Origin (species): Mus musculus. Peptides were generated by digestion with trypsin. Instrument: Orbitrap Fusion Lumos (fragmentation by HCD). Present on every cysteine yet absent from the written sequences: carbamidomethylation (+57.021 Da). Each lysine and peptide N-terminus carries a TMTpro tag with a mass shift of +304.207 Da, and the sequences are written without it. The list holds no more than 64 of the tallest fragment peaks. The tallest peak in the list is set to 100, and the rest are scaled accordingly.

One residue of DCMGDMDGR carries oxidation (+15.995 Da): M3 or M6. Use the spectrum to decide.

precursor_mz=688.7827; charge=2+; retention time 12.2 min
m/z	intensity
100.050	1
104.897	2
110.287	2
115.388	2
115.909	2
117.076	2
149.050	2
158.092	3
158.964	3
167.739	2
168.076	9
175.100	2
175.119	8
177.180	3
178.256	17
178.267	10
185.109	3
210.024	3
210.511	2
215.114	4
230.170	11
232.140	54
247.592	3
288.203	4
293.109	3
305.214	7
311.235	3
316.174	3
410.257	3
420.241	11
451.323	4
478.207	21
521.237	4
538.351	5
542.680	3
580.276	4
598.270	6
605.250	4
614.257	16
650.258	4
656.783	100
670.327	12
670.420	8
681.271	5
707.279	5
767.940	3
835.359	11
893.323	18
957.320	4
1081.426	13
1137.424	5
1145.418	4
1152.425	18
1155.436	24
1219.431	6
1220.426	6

Assigned site M3: DCM(+15.99)GDMDGR. Compatible with y4 at 478.207 and y6 at 650.258: M3. Not compatible: M6.

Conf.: firm
Peaks accounted for:
| m/z | ion |
|---|---|
| 158.09 | y1-NH3 |
| 175.12 | y1 |
| 215.11 | y2-NH3 |
| 232.14 | y2 |
| 305.21 | tag ion |
| 420.24 | b1 |
| 478.21 | y4 |
| 580.28 | b2 |
| 650.26 | y6 |
| 656.78 | precursor-CH4SO^2+ |
| 835.36 | b5-CH4SO |
| 893.32 | y8-CH4SO |
| 957.32 | y8 |
| 1081.43 | b7-CH4SO |
| 1145.42 | b7 |